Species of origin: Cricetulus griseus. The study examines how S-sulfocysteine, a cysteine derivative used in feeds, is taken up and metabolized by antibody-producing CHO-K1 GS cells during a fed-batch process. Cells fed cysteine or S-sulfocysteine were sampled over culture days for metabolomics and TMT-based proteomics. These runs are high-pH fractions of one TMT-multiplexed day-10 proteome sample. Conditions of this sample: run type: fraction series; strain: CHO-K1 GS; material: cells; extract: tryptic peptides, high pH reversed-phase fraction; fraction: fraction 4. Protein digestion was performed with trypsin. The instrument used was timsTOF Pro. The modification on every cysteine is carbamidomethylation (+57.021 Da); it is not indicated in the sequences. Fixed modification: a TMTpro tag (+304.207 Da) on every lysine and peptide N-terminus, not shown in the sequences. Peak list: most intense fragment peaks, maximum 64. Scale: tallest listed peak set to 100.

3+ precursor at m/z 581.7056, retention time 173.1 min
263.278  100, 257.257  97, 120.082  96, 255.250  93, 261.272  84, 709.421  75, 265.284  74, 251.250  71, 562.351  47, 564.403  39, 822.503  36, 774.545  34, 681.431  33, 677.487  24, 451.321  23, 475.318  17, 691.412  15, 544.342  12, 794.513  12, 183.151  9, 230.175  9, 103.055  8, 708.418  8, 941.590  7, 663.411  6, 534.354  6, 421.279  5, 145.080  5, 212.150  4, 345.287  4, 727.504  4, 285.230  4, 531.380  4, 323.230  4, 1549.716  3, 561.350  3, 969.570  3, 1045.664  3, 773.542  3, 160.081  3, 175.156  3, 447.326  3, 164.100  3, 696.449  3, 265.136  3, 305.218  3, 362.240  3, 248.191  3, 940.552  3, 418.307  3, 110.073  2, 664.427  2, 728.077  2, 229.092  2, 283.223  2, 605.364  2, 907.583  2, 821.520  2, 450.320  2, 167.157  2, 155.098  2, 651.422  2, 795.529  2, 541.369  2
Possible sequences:
#1 GLSFLFPLLK [almost certain]
Calculated monoisotopic mass: 1742.0992 Da; Mass error: -2.4 ppm; Matched intensity: 39%; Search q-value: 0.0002; Neutral mass: 1742.095 Da; Order taken from the database: none
Annotation:
m/z 120.08: imm F
m/z 709.42: b4
m/z 562.35: b3
m/z 564.40: y2
m/z 822.50: b5
m/z 774.55: y4
m/z 677.49: y3
m/z 451.32: y1
m/z 475.32: b2
m/z 691.41: b4-H2O
m/z 544.34: b3-H2O
m/z 794.51: a5
m/z 534.35: a3
m/z 969.57: b6
m/z 447.33: a2
m/z 362.24: b1